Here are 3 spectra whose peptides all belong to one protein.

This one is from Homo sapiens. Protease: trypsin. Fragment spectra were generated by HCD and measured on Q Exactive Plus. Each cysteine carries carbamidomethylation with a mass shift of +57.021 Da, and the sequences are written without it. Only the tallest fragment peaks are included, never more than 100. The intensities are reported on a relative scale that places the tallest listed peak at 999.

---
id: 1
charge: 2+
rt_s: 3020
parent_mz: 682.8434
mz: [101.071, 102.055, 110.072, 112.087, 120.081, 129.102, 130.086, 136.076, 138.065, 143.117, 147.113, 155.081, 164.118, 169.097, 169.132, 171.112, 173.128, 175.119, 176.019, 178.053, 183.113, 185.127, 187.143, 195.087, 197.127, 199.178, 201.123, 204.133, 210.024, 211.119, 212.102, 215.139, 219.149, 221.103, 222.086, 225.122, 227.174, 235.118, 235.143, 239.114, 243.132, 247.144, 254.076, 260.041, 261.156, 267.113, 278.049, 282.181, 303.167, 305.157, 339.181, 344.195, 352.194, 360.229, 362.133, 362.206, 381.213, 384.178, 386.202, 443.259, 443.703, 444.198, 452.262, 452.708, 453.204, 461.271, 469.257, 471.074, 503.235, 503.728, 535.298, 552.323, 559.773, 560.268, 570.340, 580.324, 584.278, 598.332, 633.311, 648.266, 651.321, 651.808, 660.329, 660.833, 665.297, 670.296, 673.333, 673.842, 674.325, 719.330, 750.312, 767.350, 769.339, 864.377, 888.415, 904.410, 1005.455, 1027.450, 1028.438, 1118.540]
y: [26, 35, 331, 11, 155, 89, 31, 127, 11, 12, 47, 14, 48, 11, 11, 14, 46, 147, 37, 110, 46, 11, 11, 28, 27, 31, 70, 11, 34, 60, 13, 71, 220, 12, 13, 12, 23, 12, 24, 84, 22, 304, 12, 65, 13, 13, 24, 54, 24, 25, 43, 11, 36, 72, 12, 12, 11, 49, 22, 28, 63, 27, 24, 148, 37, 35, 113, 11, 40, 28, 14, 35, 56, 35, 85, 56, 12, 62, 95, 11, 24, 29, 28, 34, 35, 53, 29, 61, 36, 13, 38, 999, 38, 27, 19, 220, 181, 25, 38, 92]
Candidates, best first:
#1 VFLTHPATCYR (99%)
Fragment matches:
175.12  y1+
670.30  y5+
767.35  y6+
384.18  y6++
904.41  y7+
452.71  y7++
1005.46  y8+
503.24  y8++
1118.54  y9+
559.77  y9++
633.31  y10++
247.14  b2+
360.23  b3+
461.27  b4+
598.33  b5+
443.70  y7-H2O++
444.20  y7-NH3++
580.32  b5-H2O+
219.15  a2+
570.34  a5+
673.84  precursor-H2O++
674.33  precursor-NH3++
169.10  int. PA
187.14  int. LT-CO
197.13  int. LT-H2O
211.12  int. TH-CO
215.14  int. LT
221.10  int. TH-H2O
235.12  int. HP
239.11  int. TH
344.20  int. FLT-H2O
362.21  int. FLT
110.07  imm. H
112.09  imm. R-NH3
120.08  imm. F
136.08  imm. Y

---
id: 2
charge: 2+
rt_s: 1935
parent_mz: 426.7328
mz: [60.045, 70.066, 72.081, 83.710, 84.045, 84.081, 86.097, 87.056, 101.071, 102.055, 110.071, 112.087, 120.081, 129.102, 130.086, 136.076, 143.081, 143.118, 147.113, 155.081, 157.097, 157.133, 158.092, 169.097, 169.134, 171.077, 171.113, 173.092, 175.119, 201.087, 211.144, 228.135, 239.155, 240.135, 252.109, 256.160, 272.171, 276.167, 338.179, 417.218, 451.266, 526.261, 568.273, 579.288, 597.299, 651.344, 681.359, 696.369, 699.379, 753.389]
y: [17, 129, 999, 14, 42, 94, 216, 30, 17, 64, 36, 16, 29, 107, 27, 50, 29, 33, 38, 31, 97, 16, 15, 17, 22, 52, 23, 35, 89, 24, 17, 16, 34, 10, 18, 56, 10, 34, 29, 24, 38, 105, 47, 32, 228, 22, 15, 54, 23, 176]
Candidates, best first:
#1 VGVATYSR (99%)
Fragment matches:
175.12  y1+
526.26  y4+
597.30  y5+
696.37  y6+
753.39  y7+
157.10  b2+
158.09  y1-NH3+
579.29  y5-H2O+
129.10  a2+
143.12  int. VA-CO
155.08  int. AT-H2O
171.11  int. VA
173.09  int. AT
228.14  int. GVA
60.05  imm. S
72.08  imm. V
112.09  imm. R-NH3
136.08  imm. Y

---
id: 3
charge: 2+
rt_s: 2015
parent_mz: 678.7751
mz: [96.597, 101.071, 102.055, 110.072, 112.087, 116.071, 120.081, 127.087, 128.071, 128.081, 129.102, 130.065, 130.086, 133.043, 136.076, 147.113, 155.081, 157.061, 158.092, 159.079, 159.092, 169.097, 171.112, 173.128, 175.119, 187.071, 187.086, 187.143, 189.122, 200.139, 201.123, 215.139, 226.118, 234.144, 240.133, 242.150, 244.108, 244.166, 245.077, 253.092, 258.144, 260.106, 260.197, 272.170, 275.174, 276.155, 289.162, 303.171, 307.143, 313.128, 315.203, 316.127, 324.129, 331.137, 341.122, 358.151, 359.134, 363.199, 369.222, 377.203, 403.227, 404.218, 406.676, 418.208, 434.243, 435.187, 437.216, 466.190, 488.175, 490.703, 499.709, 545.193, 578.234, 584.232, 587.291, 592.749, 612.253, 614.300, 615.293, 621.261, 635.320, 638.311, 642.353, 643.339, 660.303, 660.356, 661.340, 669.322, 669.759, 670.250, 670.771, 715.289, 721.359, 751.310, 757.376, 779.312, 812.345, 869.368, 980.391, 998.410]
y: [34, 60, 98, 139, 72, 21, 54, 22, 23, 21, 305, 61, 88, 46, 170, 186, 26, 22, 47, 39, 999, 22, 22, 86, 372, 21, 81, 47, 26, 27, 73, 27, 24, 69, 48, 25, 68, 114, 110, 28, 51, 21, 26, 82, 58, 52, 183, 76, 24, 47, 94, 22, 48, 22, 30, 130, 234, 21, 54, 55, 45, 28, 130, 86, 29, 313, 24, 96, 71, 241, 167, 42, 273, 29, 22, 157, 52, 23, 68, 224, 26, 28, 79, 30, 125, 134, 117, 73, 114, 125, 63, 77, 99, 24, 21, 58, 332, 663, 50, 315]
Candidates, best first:
#1 DGWEGPHCENR (99%)
Fragment matches:
175.12  y1+
289.16  y2+
418.21  y3+
578.23  y4+
715.29  y5+
358.15  y5++
812.35  y6+
406.68  y6++
869.37  y7+
435.19  y7++
998.41  y8+
499.71  y8++
592.75  y9++
621.26  y10++
359.13  b3+
488.18  b4+
545.19  b5+
779.31  b7+
158.09  y1-NH3+
980.39  y8-H2O+
490.70  y8-H2O++
584.23  y9-NH3++
612.25  y10-H2O++
341.12  b3-H2O+
331.14  a3+
751.31  a7+
127.09  int. GP-CO
155.08  int. GP
187.07  int. EG
244.11  int. GW
316.13  int. WE
102.06  imm. E
110.07  imm. H
112.09  imm. R-NH3
133.04  imm. C(cam)
159.09  imm. W

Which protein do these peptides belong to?
von Willebrand factor A domain-containing protein 2 (VWA2, Q5GFL6).

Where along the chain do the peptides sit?
VFLTHPATCYR (282-292), VGVATYSR (382-389), DGWEGPHCENR (740-750).

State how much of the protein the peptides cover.
The peptides cover 30 of the 755 residues, i.e. 4%.